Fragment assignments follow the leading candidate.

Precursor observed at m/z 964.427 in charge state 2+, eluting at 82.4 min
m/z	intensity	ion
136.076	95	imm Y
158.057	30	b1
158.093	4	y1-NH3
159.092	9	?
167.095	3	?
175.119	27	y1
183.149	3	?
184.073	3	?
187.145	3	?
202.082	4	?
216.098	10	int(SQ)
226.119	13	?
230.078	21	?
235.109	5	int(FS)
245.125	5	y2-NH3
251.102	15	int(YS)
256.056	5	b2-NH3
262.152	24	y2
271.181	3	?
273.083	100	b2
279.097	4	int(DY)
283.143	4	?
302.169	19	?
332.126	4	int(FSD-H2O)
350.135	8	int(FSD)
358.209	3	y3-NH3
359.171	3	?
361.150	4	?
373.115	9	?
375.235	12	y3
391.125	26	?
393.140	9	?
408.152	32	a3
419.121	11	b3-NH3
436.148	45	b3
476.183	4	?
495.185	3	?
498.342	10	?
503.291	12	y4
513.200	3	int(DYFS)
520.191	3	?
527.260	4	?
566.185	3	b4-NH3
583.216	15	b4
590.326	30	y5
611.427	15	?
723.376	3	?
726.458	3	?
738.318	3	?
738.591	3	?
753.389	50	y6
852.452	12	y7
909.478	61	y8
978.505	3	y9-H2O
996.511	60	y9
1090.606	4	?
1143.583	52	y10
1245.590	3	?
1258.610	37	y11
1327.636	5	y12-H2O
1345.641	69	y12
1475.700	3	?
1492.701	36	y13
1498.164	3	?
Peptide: [Carbamyl]-NDYFSDFSGVYSQISR
Confidence in the match: high
Molecular formula: C85H118N22O30
Calculated mass: 1926.8384 Da
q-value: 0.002
Measured neutral mass: 1926.839 Da
Stretches of unproven order: none

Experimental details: The sample was digested using trypsin. Instrument and fragmentation method: Q Exactive HF, HCD.